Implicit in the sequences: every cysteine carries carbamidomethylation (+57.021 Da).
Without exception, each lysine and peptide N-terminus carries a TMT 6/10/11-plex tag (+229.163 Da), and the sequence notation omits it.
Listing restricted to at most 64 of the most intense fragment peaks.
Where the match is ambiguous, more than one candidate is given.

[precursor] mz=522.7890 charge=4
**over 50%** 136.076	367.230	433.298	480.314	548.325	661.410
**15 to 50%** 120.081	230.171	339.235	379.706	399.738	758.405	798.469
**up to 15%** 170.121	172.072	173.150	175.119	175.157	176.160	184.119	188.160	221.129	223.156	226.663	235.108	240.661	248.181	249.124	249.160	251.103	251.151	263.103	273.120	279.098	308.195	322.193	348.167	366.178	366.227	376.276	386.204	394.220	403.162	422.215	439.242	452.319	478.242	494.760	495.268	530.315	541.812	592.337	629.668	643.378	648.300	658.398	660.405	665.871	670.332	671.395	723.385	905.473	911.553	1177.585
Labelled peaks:
376.276 → y1 +K
433.298 → y2 +G
548.325 → y3 +D
661.410 → y4 +L
798.469 → y5 +H
399.738 → y5 2+
911.553 → y6 +L
541.812 → y8 2+ +GN
592.337 → y9 2+ +T
665.871 → y10 2+ +F
723.385 → y11 2+ +D
367.230 → b1 +H
184.119 → b1 2+
480.314 → b2 +L
240.661 → b2 2+
643.378 → b3 +Y
322.193 → b3 2+
758.405 → b4 +D
379.706 → b4 2+
905.473 → b5 +F
1177.585 → b8 +TGN
530.315 → y3-H2O
494.760 → b6-H2O 2+
339.235 → a1
452.319 → a2
172.072 → internal GN
221.129 → internal FT-CO
223.156 → internal LH-CO
235.108 → internal DF-CO
249.124 → internal FT
251.103 → internal YD-CO
251.151 → internal LH
263.103 → internal DF
273.120 → internal TGN
279.098 → internal YD
366.178 → internal HLD
386.204 → internal TGNL
422.215 → internal GNLH
120.081 → imm. F
136.076 → imm. Y
230.171 → intact tag
Suggested sequence: HLYDFTGNLHLDGK
Conf.: 99%
Next best: none
Molecular formula: C90[13C]8H148N22[15N]2O26; Backbone bonds with an ion: 12 of 13; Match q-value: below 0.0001; From protein: Phospholipid-transporting ATPase IB (Atp8a2, P98200); Neutral mass: 2087.127 Da; Order not fixed by the main ion series: G7-N8

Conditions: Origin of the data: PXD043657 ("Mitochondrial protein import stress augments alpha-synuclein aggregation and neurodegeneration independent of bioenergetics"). Sample species: Mus musculus. Recorded for this sample: material: spinal cord, Triton X-100 insoluble fraction; extract: 0.5% Triton X-100 insoluble fraction. Cleavage enzyme: trypsin. Acquisition instrument: Orbitrap Fusion Lumos.